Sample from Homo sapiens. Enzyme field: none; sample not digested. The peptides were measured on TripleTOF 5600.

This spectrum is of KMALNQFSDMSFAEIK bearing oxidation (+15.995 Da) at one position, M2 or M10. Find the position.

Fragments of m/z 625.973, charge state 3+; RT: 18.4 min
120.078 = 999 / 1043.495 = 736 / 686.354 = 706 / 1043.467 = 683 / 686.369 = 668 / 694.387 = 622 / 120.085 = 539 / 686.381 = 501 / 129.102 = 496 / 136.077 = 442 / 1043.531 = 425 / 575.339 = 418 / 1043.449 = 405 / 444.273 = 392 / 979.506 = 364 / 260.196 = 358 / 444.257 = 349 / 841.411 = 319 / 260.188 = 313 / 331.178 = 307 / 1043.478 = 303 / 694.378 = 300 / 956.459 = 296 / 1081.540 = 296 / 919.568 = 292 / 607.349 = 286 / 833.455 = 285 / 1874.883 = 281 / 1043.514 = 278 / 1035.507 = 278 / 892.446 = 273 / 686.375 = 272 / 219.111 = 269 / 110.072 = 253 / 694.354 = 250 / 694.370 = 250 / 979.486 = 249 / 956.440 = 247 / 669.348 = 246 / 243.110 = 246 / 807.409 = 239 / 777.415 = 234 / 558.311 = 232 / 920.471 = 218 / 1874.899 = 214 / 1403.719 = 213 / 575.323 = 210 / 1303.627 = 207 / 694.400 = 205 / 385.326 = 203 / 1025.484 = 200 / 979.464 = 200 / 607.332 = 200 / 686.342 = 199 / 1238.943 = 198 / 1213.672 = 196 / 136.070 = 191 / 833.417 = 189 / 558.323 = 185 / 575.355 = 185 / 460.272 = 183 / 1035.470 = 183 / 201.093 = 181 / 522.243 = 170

b4 at 444.257, b6 at 686.369 and y9 at 1043.467 can be matched with the modification on M10, but not with it on M2. The site is M10, that is, KMALNQFSDM[+15.9949]SFAEIK.

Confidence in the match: 99%
Peak annotations: 120.08 -> F immonium; 1043.47 -> y9; 686.37 -> b6; 129.10 -> y1-18; 260.20 -> y2; 444.26 -> b4; 841.41 -> y7; 331.18 -> b3; 694.38 -> y6; 607.35 -> y5; 1035.51 -> b9; 892.45 -> y8-64; 956.44 -> y8; 669.35 -> b6-17; 243.11 -> b2-17; 777.42 -> y7-64; 558.31 -> b5; 920.47 -> b8; 1025.48 -> y9-18; 979.46 -> y9-64; 833.42 -> b7; 460.27 -> y4; 522.24 -> y9^2